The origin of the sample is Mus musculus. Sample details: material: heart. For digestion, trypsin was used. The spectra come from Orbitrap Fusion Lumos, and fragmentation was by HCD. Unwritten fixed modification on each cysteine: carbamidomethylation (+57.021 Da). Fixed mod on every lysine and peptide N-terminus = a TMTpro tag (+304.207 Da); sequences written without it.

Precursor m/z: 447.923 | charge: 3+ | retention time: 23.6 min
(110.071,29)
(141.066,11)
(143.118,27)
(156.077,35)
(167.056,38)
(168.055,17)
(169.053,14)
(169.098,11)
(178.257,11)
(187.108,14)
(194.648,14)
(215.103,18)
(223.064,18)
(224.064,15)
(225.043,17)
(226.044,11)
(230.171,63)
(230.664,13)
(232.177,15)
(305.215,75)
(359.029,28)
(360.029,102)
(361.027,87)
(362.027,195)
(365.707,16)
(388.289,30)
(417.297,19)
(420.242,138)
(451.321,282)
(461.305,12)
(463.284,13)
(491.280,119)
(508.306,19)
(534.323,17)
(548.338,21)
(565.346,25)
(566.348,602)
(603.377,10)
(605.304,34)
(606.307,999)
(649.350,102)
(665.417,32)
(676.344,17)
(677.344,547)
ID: DADAVDK (prob. 0.99)
PTMs: only the fixed ones | Chemical formula: C45[13C]14H98N10[15N]4O20 | Bonds covered: 6 of 6 | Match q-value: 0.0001 | From protein: Protein S100-A1 (S100a1, P56565) | Taxon: Mus musculus
Fragment matches: y1 (451.321); y2 (566.348); y3 (665.417); b1 (420.242); b2 (491.280); b3 (606.307); b4 (677.344); y2-H2O (548.338); a2 (463.284); a4 (649.350); internal VD-CO (187.108); internal VD (215.103); whole tag (305.215)